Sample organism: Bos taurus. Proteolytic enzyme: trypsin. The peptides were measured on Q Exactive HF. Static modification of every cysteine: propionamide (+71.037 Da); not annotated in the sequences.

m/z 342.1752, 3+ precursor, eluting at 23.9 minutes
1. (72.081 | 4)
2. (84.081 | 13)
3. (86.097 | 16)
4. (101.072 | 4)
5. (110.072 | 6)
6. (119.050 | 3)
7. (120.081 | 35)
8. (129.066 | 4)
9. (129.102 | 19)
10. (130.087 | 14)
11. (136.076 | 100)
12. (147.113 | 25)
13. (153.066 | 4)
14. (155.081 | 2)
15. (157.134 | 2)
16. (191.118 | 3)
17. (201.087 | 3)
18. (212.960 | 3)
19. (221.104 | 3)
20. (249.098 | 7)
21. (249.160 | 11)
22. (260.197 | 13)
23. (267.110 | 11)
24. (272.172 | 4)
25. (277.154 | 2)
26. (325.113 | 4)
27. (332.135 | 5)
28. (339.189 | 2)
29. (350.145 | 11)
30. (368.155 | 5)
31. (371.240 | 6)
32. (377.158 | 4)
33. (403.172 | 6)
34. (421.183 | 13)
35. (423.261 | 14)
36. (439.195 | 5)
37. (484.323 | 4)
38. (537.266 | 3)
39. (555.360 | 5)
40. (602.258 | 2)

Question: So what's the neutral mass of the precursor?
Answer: In daltons, 1023.504, from (m/z − 1.00728) × 3.

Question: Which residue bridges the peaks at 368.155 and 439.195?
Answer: Gap of 71.040 observed, consistent with residue mass 71.037 for alanine (A).

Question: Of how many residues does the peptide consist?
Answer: 8 residues long.

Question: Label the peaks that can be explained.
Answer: 84.081 = immonium K-NH3, 86.097 = immonium L/I, 110.072 = immonium H, 129.102 = y1-H2O, 130.087 = y1-NH3, 136.076 = immonium Y, 147.113 = y1, 249.098 = b2-H2O, 249.160 = internal YI-CO, 260.197 = y2, 267.110 = b2, 277.154 = internal YI, 350.145 = b3-H2O, 368.155 = b3, 421.183 = b4-H2O, 423.261 = y3, 439.195 = b4, 602.258 = b5

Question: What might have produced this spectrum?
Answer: EHTAYYIK, 0.99

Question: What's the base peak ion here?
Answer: At m/z 136.076 the ion is immonium Y, which denotes the immonium ion of tyrosine.

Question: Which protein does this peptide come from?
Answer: Cytochrome b-c1 complex subunit 1, mitochondrial (UQCRC1, P31800), residues 127 to 134.

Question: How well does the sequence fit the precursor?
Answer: Calc. m/z 342.1748, error +1.2 ppm.

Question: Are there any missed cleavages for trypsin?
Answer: None present.